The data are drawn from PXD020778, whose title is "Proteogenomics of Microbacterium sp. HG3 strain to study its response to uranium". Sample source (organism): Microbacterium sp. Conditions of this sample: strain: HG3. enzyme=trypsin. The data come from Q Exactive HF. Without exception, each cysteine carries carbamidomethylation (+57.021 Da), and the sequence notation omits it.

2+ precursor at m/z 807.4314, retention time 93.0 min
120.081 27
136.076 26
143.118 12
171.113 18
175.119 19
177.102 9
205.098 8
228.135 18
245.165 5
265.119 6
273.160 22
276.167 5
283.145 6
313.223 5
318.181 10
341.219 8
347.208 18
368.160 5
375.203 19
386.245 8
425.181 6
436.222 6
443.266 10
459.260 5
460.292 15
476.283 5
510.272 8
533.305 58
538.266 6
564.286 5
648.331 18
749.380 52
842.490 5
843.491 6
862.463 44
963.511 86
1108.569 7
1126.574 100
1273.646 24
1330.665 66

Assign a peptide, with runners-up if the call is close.
LGIGFYTLTDGSLTR
Reliability: very strong

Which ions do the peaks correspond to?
[(120.081, "F immonium"), (136.076, "Y immonium"), (143.118, "a2"), (171.113, "b2"), (175.119, "y1"), (177.102, "GF-CO internal"), (205.098, "GF internal"), (228.135, "GIG internal"), (265.119, "YT internal"), (276.167, "y2"), (313.223, "a4"), (318.181, "IGF internal"), (341.219, "b4"), (368.160, "GFY internal"), (375.203, "GIGF internal"), (459.260, "y4-NH3"), (476.283, "y4"), (533.305, "y5"), (648.331, "y6"), (749.380, "y7"), (862.463, "y8"), (963.511, "y9"), (1108.569, "y10-H2O"), (1126.574, "y10"), (1273.646, "y11"), (1330.665, "y12")]

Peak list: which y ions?
y1, y2, y4, y5, y6, y7, y8, y9, y10, y11 and y12.